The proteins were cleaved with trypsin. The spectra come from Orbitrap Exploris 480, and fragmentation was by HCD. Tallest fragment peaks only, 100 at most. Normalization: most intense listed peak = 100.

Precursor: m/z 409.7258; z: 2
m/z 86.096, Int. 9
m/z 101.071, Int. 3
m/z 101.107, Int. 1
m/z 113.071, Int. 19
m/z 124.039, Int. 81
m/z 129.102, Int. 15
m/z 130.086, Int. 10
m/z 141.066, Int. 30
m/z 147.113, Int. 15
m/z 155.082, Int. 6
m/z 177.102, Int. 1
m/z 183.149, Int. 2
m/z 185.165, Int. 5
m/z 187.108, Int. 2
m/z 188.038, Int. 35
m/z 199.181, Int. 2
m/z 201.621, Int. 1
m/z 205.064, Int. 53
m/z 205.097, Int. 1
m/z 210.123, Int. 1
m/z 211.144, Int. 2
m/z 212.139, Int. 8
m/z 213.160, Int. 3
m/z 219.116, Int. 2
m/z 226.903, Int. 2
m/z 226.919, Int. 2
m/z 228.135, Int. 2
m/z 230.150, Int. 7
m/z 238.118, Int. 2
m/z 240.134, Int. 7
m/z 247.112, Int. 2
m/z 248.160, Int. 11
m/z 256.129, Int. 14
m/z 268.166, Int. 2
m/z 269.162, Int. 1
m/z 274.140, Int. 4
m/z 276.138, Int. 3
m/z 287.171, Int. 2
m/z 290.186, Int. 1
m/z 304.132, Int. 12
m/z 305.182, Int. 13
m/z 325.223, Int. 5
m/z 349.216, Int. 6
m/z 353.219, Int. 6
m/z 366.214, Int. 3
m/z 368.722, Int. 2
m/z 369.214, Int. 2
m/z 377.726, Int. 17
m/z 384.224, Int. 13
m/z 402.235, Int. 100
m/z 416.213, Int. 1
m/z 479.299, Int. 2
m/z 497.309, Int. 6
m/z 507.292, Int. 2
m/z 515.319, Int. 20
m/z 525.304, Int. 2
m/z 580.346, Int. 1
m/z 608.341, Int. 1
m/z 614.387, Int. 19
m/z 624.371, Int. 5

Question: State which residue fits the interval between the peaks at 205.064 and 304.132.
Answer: Gap of 99.068 observed, consistent with residue mass 99.068 for valine (V).

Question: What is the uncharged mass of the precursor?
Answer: A neutral mass of 817.437 Da follows from (m/z − 1.00728) × 2.

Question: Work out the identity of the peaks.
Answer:
ion	m/z
y4	402.24
b2	205.06
b2-CH4SO	141.07
y5	515.32
y6	614.39
prec-CH4SO++	377.73
y1	147.11
y1-H2O	129.10
internal PGT	256.13
y4-H2O	384.22
y3	305.18
b3	304.13
y2	248.16
y1-NH3	130.09
Imm-L/I	86.10
y2-H2O	230.15
b3-CH4SO	240.13
internal PG	155.08
b4-CH4SO	353.22
y5-H2O	497.31
internal VL-CO	185.17
internal VL	213.16
a3	276.14
internal PGT-H2O	238.12
internal M[+15.9949]V-CO	219.12
internal LPGT	369.21
b6-CH4SO	507.29
y3-H2O	287.17
internal M[+15.9949]V	247.11
internal LP	211.14
internal LP-CO	183.15
internal LPG	268.17
Imm-K	101.11
b7-CH4SO	608.34
y4++	201.62

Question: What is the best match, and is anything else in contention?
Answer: GM[+15.9949]VLPGTK
Estimated confidence: confident, 99%

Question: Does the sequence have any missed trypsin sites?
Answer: Zero missed sites.

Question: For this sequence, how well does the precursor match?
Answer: Theoretical m/z 409.7257; mass error +0.3 ppm.

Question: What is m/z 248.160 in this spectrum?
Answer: At m/z 248.160: y2, corresponding to the last 2 residues (TK), charge 1+.

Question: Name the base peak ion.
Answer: The m/z 402.235 peak is y4, meaning the last 4 residues (PGTK), charge 1+.